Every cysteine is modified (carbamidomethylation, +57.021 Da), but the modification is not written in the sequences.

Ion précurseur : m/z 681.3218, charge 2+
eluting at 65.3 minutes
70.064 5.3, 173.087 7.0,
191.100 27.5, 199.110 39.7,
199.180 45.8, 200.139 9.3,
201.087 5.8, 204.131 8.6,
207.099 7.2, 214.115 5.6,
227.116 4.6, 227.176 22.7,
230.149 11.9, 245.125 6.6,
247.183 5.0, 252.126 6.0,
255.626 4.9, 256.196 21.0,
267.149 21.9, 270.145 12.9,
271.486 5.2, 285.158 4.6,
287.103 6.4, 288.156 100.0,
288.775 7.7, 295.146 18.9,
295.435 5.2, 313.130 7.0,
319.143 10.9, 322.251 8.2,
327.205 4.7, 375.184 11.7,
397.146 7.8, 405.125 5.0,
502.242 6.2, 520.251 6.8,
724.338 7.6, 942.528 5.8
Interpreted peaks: 191.10 = y2 +TA, 288.16 = y3 +P, 375.18 = y4 +S, 295.15 = b2 +FF, 270.15 = y3-18, 267.15 = a2, 285.16 = int. GNL, 70.06 = immonium P
ID: FFSSFGNLSSPTA - 80%
Neutral mass: 1360.629 Da

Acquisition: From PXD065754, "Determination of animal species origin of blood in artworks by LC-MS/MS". The sample: extract: tryptic peptide digest. Proteolysis: trypsin. The mass spectrometer was timsTOF HT.